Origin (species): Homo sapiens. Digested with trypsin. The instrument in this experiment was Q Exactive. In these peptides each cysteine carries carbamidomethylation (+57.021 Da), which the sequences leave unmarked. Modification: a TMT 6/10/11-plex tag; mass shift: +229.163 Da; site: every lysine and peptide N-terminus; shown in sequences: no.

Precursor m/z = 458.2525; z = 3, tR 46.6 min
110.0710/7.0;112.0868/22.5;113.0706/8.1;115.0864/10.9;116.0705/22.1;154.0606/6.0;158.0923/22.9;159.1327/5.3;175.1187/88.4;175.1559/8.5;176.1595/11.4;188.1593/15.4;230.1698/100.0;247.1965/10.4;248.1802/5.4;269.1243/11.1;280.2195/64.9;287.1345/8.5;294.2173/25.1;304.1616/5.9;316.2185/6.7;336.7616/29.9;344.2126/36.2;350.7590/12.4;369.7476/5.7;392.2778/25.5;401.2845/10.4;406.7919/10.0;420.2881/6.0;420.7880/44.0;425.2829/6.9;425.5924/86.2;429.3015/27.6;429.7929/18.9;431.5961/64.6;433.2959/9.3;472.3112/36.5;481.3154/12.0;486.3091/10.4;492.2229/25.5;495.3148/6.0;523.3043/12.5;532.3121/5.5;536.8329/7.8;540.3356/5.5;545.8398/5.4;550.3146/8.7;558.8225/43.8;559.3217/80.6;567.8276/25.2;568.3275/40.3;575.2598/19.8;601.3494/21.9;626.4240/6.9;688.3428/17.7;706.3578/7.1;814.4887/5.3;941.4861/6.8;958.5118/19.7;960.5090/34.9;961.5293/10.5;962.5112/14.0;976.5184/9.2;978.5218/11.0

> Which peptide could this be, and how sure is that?
KLT(+79.97)GMER
Confidence: 99%

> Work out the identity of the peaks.
112.0868: imm R-NH3, 158.0923: y1-NH3, 175.1187: y1, 230.1698: cleaved tag, 287.1345: y2-NH3, 294.2173: b1²⁺, 304.1616: y2, 350.7590: b2²⁺, 392.2778: b3-H3PO4²⁺, 420.7880: b4-H3PO4²⁺, 425.5924: prec-H3PO4³⁺, 486.3091: b5-H3PO4²⁺, 492.2229: y4, 575.2598: y5-H3PO4, 688.3428: y6-H3PO4

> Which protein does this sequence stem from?
Spectrin beta chain, non-erythrocytic 1 (SPTBN1, Q01082), residues 997 to 1003.